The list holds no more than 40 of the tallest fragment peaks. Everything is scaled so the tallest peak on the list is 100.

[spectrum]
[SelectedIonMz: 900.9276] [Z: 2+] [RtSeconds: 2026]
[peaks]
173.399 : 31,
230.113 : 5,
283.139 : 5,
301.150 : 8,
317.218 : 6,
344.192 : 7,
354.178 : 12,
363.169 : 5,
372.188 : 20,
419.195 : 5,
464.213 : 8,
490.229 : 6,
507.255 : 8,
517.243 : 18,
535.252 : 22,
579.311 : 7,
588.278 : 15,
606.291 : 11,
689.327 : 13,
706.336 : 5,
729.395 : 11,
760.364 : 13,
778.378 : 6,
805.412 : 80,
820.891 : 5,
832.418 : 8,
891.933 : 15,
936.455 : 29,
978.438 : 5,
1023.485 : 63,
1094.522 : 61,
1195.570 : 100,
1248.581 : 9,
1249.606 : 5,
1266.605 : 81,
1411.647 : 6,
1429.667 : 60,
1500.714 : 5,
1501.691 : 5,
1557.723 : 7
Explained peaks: y3 +GLK 317.218, y5 +FD 579.311, y7 +PE 805.412, y8 +M 936.455, y9 +S 1023.485, y10 +A 1094.522, y11 +T 1195.570, y12 +A 1266.605, y13 +Y 1429.667, y14 +A 1500.714, y15 +G 1557.723, b4 301.150, b5 +A 372.188, b6 +Y 535.252, b7 +A 606.291, b9 +TA 778.378, y12-18 1248.581, y13-18 1411.647, y13-18^2 706.336, y16-18^2 820.891, b4-18 283.139, b5-18 354.178, b6-18 517.243, b7-18 588.278, b8-18 689.327, b9-18 760.364, b11-18 978.438, a5 344.192, a6 507.255, prec-18^2 891.933, int. ATG 230.113, int. GAYA 363.169
Leading candidate: AATGAYATASMPEFDGLK
Estimated probability: 99%
Modifications: none | Calculated monoisotopic mass: 1799.8400 Da | Precursor error: +0.4 ppm | Bond coverage: 11 of 17 | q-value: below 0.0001 | Species: Ferrimicrobium acidiphilum | Precursor neutral mass: 1799.841 Da | Order not fixed by the main ion series: A1-T3, P12-E13, F14-D15, G16-K18

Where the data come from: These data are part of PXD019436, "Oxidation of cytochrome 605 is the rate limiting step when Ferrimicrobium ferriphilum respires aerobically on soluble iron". Sample from Ferrimicrobium acidiphilum DSM 19497. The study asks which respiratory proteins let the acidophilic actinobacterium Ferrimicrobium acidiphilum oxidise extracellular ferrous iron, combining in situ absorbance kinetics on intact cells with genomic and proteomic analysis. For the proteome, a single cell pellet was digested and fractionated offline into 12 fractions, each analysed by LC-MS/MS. Sample details: run type: fraction series; strain: DSM 19497; material: cells; fraction: basic reverse phase fraction 09. Protease: trypsin. Acquisition details: instrument Orbitrap Fusion, fragmentation HCD.